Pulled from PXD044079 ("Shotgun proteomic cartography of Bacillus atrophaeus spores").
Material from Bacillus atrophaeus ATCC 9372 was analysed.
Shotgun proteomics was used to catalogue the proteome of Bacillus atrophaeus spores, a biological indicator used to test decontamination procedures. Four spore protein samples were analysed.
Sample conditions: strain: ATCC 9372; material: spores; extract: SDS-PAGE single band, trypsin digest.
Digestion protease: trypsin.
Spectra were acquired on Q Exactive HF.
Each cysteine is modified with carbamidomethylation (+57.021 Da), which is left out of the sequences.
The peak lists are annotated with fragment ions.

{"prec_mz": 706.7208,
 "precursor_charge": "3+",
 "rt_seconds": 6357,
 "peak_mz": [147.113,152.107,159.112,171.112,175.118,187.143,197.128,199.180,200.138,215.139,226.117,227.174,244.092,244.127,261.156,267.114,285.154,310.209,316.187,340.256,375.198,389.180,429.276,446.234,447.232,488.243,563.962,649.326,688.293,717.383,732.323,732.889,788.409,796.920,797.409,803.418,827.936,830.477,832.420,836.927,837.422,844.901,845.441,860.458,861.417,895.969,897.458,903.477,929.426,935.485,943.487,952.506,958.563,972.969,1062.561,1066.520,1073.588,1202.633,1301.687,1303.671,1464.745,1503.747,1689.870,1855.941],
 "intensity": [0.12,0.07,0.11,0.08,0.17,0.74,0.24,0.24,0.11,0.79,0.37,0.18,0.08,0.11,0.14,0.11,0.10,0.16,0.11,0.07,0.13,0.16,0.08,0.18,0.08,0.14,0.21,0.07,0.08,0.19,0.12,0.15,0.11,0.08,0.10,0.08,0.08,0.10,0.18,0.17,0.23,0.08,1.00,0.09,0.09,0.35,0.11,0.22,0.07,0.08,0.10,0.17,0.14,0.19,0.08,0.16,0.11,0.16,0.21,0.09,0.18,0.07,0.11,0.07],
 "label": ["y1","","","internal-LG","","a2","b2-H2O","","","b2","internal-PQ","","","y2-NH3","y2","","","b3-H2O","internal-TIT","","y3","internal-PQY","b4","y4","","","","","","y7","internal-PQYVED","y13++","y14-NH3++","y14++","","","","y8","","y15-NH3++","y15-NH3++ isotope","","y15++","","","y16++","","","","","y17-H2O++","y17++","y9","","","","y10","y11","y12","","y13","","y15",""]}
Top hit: ITITPQYVEDKLGTIANNK - high
Modified residues: none | Elemental formula: C94H156N24O31 | Theoretical neutral mass: 2117.1368 Da | Error: +1.8 ppm | Matched intensity: 66% | Backbone bonds with an ion: 15 of 18 | Source protein: ATP-dependent protease ATPase subunit HslU (hslU, A0ABM5LW89) | Position in protein: 442-460